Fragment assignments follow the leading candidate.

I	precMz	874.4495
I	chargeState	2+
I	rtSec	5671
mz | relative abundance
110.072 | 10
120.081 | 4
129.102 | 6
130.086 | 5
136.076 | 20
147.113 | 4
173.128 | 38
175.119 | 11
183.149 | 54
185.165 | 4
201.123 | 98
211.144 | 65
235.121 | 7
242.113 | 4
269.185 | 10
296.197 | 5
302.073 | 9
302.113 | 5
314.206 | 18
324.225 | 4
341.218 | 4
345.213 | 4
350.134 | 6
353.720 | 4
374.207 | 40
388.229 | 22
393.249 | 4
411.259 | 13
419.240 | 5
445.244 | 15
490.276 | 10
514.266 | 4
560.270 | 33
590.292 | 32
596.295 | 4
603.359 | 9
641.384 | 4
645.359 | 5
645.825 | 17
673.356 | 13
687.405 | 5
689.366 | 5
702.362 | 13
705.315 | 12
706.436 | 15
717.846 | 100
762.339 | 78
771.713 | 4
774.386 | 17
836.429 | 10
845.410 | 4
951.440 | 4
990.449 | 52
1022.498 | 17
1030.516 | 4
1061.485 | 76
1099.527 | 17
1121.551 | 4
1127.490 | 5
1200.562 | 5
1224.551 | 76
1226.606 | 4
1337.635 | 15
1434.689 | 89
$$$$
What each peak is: 136.076 imm Y | 173.128 a_2 | 175.119 y_1 | 183.149 int. LP-CO | 201.123 b_2 | 211.144 int. LP | 296.197 b_3-H2O | 314.206 b_3 | 324.225 int. LLP | 350.134 int. YAD | 374.207 int. PLY | 388.229 y_3 | 393.249 b_4-H2O | 411.259 b_4 | 445.244 int. PLYA | 560.270 int. PLYAD | 590.292 y_5 | 673.356 int. PLYADI | 687.405 b_6 | 705.315 y_6 | 717.846 y_13++ | 762.339 y_7 | 774.386 y_14++ | 990.449 y_9 | 1061.485 y_10 | 1224.551 y_11 | 1337.635 y_12 | 1434.689 y_13
Best hit: SLLPLYADIGDSDNVR - almost certain, 99%
PTMs: none | Calculated mass: 1746.8788 Da | Precursor mass error: +3.2 ppm | Backbone bonds with an ion: 11 of 15 | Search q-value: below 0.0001

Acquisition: Source organism: Arabidopsis thaliana. Experimental condition: strain: Columbia-0; genotype: wild type. The peptides result from digestion with trypsin. The spectra come from Q Exactive HF, and fragmentation was by HCD.